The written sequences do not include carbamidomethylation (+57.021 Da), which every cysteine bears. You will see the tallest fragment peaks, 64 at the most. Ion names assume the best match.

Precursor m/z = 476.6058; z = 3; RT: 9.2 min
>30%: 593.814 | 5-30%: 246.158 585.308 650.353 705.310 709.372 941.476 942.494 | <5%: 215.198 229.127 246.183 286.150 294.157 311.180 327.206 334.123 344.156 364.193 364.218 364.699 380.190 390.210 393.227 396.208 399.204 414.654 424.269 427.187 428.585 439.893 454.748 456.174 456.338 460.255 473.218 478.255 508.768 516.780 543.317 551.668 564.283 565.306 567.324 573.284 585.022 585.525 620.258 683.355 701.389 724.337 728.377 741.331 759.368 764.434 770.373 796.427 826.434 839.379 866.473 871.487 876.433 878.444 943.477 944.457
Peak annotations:
m/z 229.127: y2-NH3
m/z 246.158: y2
m/z 286.150: y5-H2O^2
m/z 344.156: y3-NH3
m/z 380.190: y7-H2O^2
m/z 424.269: int. IPGR
m/z 460.255: y4
m/z 516.780: y9^2
m/z 585.308: y11-NH3^2
m/z 593.814: y11^2
m/z 650.353: y12^2
m/z 759.368: y7-H2O
m/z 876.433: y8
Peptide candidates: {"KIPGRVSTEVDAR": "very strong, 98%"}
Modifications: none
Chemical formula: C60H106N20O20
Explained intensity: 50%
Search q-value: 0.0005
Order not fixed by the main ion series: P3-G4, V6-E9, V10-D11, A12-R13

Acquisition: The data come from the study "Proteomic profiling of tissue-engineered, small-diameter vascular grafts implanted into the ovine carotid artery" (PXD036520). The sample originates from Ovis aries. Enzyme: trypsin. The instrument in this experiment was timsTOF Pro.